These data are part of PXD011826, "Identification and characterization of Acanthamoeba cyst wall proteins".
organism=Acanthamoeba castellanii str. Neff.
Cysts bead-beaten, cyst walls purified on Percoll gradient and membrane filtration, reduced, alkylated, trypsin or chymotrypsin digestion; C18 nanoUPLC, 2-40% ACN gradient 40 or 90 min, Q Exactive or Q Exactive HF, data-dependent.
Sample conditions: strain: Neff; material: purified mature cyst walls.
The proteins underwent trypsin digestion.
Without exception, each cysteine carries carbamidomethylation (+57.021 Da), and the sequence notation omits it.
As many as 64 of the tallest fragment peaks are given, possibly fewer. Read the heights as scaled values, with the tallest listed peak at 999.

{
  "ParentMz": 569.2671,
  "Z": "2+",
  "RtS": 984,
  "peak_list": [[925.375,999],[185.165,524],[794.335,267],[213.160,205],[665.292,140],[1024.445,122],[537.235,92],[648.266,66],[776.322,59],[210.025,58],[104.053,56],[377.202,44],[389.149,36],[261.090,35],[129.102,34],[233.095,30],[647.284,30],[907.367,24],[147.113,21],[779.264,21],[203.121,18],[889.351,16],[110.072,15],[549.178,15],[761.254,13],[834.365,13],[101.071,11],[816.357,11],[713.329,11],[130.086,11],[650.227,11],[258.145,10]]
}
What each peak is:
mz,ion
147.113,y1
377.202,y3
537.235,y4
665.292,y5
794.335,y6
925.375,y7
1024.445,y8
213.160,b2
129.102,y1-18
130.086,y1-17
258.145,y2-18
647.284,y5-18
648.266,y5-17
776.322,y6-18
907.367,y7-18
185.165,a2
233.095,ME-28 internal
261.090,ME internal
389.149,MEQ internal
549.178,MEQC internal
101.071,imm. Q
104.053,imm. M
Candidate: LVMEQCTEK [firm, 99%]
Chemical formula: C46H80N12O17S2
Error: -0.8 ppm
Matched intensity: 94%
Bonds covered: 7 of 8
Protein's organism: Acanthamoeba castellanii
Measured neutral mass: 1136.520 Da